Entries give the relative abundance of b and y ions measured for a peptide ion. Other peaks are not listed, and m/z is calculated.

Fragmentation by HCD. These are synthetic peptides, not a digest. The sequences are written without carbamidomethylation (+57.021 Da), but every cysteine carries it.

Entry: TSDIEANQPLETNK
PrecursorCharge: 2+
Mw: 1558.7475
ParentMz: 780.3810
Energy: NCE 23
mass: [147.1128, 189.0870, 261.1557, 304.1139, 362.2034, 417.1980, 491.2460, 546.2406, 572.2856, 604.3301, 617.2777, 628.8277, 686.3412, 701.3828, 729.8572, 731.3206, 829.4414, 859.3792, 943.4843, 956.4319, 1014.5214, 1069.5160, 1143.5641, 1198.5586, 1256.6481, 1299.6063, 1371.6750, 1413.6492]
ab: [0.04, 0.05, 0.13, 0.40, 0.36, 0.22, 0.19, 0.24, 0.03, 0.03, 0.15, 0.06, 0.06, 1.00, 0.02, 0.08, 0.19, 0.32, 0.46, 0.01, 0.65, 0.06, 0.71, 0.12, 0.09, 0.04, 0.09, 0.02]
annotation: ["y1", "b2", "y2", "b3", "y3", "b4", "y4", "b5", "y10(2+)", "y5", "b6", "y11(2+)", "y12(2+)", "y6", "y13(2+)", "b7", "y7", "b8", "y8", "b9", "y9", "b10", "y10", "b11", "y11", "b12", "y12", "b13"]

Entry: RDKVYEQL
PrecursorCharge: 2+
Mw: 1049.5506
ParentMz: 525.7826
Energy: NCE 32
mass: [132.1019, 260.1605, 272.1353, 331.6847, 389.2031, 396.2060, 400.2303, 460.2352, 499.2987, 552.2664, 662.3621, 791.4046, 919.4632]
ab: [0.17, 0.21, 0.14, 0.11, 0.02, 0.20, 0.17, 0.45, 0.42, 0.03, 0.55, 1.00, 0.16]
annotation: ["y1", "y2", "b2", "b5(2+)", "y3", "b6(2+)", "b3", "b7(2+)", "b4", "y4", "b5", "b6", "b7"]

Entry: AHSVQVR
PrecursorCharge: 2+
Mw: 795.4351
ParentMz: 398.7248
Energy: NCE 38
mass: [175.1190, 209.1033, 274.1874, 296.1353, 363.2063, 402.2459, 501.3144, 588.3464, 725.4053]
ab: [0.41, 0.58, 0.06, 0.04, 0.07, 0.06, 0.21, 1.00, 0.02]
annotation: ["y1", "b2", "y2", "b3", "y6(2+)", "y3", "y4", "y5", "y6"]

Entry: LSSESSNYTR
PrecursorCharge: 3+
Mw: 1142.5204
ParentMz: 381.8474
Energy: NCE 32
mass: [175.1190, 201.1234, 276.1666, 417.1980, 439.2299, 472.2094, 553.2729, 640.3049, 727.3369]
ab: [1.00, 0.44, 0.42, 0.20, 0.90, 0.18, 0.30, 0.14, 0.16]
annotation: ["y1", "b2", "y2", "b4", "y3", "y8(2+)", "y4", "y5", "y6"]

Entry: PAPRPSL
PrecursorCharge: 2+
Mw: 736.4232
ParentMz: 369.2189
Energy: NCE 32
mass: [132.1019, 169.0972, 219.1339, 285.1739, 303.6715, 316.1867, 422.2510, 472.2878, 569.3406, 640.3777]
ab: [0.03, 0.14, 0.03, 0.03, 0.01, 0.12, 0.04, 0.05, 1.00, 0.42]
annotation: ["y1", "b2", "y2", "y5(2+)", "b6(2+)", "y3", "b4", "y4", "y5", "y6"]